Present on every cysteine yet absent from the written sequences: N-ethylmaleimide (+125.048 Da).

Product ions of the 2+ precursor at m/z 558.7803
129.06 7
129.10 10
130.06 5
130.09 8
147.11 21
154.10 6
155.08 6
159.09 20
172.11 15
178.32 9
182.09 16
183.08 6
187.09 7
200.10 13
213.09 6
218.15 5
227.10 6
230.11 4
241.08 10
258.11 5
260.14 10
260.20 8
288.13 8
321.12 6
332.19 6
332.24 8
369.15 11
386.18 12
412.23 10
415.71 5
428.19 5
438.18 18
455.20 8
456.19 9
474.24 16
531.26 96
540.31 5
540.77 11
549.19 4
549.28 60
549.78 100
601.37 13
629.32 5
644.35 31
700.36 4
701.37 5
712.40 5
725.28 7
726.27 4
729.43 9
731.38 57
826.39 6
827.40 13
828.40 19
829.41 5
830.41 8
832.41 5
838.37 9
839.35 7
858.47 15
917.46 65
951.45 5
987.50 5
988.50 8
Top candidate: QAWSLGGGGGAR - confident, 99%
PTMs: none | Cleavages seen: 6 of 11
Interpreted peaks: y6+ (474.24), y7+ (531.26), y8+ (644.35), y9+ (731.38), y10+ (917.46), y11+ (988.50), b2+ (200.10), b3+ (386.18), b2-H2O+ (182.09), b2-NH3+ (183.08), b3-NH3+ (369.15), b4-H2O+ (455.20), b4-NH3+ (456.19), a2+ (172.11), precursor-H2O++ (549.78), GA internal (129.06), immonium W (159.09)

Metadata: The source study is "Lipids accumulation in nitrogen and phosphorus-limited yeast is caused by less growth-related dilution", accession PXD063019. The study's record names Yarrowia lipolytica and Rhodotorula toruloides. The sample: strain: IFO0880; material: cells; method: label-free data-dependent acquisition, Orbitrap Fusion Lumos. For digestion, trypsin was used. The experiment used HCD for fragmentation.